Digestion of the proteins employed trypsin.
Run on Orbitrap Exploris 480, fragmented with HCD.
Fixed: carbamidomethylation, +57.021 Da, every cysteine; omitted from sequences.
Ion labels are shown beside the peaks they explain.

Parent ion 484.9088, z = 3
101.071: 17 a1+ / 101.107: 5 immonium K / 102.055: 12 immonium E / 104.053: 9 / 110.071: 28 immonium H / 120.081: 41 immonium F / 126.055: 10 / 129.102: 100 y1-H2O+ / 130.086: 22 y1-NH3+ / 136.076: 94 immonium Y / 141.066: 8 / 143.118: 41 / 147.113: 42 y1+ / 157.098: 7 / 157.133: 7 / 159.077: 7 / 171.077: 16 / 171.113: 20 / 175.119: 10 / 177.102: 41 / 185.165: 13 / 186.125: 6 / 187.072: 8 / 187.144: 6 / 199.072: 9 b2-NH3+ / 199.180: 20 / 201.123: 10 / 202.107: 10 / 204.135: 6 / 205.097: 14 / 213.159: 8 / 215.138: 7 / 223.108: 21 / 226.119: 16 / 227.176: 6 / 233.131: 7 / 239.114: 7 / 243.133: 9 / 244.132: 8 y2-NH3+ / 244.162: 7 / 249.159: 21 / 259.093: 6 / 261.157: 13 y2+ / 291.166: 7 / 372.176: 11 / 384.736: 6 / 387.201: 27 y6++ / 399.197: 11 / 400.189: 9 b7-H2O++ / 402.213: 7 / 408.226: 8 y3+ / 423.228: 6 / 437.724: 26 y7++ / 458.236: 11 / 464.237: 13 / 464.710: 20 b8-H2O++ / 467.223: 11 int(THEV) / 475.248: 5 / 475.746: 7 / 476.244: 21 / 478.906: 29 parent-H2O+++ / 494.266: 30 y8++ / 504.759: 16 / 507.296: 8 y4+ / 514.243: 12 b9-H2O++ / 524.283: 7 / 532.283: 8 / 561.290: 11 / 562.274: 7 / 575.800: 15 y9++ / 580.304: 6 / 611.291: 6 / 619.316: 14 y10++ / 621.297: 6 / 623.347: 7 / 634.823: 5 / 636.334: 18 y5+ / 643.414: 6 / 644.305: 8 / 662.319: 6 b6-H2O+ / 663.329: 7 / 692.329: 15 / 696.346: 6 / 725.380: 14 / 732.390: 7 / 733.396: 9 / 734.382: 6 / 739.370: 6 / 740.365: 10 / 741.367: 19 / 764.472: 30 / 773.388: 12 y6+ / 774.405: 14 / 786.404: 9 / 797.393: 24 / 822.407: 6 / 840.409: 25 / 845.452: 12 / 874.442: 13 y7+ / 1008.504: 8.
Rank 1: QSSYLTHEVFNK 0.99
Modifications: none; Chemical formula: C65H97N17O21; Calculated mass: 1451.7045 Da; Intensity explained: 45%; Backbone bonds with an ion: 10 of 11; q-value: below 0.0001; Protein's organism: Bacteroides intestinalis; Measured neutral mass: 1451.705 Da; Order not shown by the fragments: Q1-S2